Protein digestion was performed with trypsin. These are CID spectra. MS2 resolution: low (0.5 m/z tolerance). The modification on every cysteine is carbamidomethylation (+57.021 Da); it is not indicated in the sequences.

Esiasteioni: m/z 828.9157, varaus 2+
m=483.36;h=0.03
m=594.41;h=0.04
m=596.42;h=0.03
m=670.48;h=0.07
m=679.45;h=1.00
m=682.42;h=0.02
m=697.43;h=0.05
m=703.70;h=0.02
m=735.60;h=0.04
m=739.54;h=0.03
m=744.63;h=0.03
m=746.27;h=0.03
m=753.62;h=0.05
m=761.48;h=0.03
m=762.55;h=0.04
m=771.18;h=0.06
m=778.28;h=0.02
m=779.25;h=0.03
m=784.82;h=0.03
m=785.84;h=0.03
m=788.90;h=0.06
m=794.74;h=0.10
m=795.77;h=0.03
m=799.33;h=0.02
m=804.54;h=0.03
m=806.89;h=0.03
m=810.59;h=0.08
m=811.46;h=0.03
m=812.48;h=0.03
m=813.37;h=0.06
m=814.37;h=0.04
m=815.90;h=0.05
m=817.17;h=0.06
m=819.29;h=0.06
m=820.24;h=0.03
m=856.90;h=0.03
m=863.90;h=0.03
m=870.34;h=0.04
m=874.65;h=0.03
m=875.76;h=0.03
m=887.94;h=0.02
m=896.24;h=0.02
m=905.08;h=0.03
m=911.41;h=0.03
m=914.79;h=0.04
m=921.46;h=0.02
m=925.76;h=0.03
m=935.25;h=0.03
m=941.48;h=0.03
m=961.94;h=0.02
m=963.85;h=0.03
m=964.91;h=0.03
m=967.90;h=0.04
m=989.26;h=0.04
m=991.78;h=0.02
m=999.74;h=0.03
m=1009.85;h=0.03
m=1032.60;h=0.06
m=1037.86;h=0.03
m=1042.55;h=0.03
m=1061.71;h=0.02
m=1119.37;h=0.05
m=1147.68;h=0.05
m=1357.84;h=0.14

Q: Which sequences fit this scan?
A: WIPIDGTYDLGPGPR 99%

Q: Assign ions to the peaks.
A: y5 483.36; y6 596.42; y13(2+) 679.45; b6 682.42; y8 874.65; y10 1032.60; b9 1061.71; y11 1147.68; y13 1357.84

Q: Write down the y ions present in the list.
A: y5, y6, y8, y10, y11 and y13.

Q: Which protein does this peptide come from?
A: Succinate dehydrogenase iron-sulfur subunit (sdhB, P08066), residues 126 to 140.